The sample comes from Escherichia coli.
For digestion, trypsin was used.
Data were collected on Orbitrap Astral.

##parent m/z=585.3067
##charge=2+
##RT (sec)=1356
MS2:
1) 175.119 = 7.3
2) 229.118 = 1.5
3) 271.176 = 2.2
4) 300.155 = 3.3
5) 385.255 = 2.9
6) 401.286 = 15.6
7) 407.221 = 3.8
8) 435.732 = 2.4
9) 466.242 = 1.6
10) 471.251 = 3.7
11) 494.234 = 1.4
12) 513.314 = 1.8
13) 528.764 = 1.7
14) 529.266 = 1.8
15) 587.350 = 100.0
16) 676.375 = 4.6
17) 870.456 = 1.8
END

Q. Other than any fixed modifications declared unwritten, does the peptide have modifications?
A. No, none to report.

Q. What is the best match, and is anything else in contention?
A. LDAGHYQPLR
Est. probability: 99%

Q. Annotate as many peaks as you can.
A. 175.119 y1 +R, 385.255 y3 +PL, 513.314 y4 +Q, 676.375 y5 +Y, 407.221 y6++ +H, 870.456 y7 +G, 435.732 y7++, 471.251 y8++ +A, 528.764 y9++ +D, 229.118 b2 +LD, 300.155 b3 +A, 494.234 b5 +GH, 271.176 y2-NH3, 466.242 a5, 529.266 y9++ iso1